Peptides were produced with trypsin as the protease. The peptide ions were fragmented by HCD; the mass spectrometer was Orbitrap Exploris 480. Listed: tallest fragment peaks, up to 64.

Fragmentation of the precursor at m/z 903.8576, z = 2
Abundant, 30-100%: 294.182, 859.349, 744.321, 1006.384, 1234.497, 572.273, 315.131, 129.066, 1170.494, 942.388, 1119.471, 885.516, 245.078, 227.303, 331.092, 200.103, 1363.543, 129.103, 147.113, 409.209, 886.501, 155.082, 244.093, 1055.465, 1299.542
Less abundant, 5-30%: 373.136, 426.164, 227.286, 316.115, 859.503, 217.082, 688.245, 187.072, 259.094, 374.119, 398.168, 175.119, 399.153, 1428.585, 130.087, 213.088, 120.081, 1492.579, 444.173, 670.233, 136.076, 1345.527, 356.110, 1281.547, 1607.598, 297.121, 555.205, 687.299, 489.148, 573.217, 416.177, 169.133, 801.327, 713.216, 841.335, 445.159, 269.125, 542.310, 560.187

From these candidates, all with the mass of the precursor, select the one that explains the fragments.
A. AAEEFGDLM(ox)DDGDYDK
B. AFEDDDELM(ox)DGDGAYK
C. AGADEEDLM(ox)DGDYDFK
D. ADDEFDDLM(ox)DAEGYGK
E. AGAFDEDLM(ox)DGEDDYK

Which one? C, AGADEEDLM(ox)DGDYDFK. Matched b and y fragment ions: 1 for A, 1 for B, 20 for C, 2 for D and 6 for E.

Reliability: 99%
Assignments:
m/z 147.113: y1
m/z 294.182: y2
m/z 409.209: y3
m/z 572.273: y4
m/z 687.299: y5
m/z 744.321: y6
m/z 859.349: y7
m/z 1006.384: y8
m/z 1119.471: y9
m/z 1234.497: y10
m/z 1363.543: y11
m/z 1492.579: y12
m/z 1607.598: y13
m/z 129.066: b2
m/z 200.103: b3
m/z 315.131: b4
m/z 444.173: b5
m/z 573.217: b6
m/z 688.245: b7
m/z 801.327: b8
m/z 129.103: y1-H2O
m/z 130.087: y1-NH3
m/z 841.335: y7-H2O
m/z 942.388: y8-CH4SO
m/z 1055.465: y9-CH4SO
m/z 1170.494: y10-CH4SO
m/z 1299.542: y11-CH4SO
m/z 1345.527: y11-H2O
m/z 1428.585: y12-CH4SO
m/z 297.121: b4-H2O
m/z 426.164: b5-H2O
m/z 555.205: b6-H2O
m/z 670.233: b7-H2O
m/z 416.177: a5
m/z 187.072: internal AD
m/z 217.082: internal DE-CO
m/z 244.093: internal GAD
m/z 245.078: internal DE
m/z 259.094: internal EE
m/z 316.115: internal ADE
m/z 356.110: internal DEE-H2O
m/z 373.136: internal GADE
m/z 374.119: internal DEE
m/z 445.159: internal ADEE
m/z 489.148: internal DEED
m/z 120.081: Imm-F
m/z 136.076: Imm-Y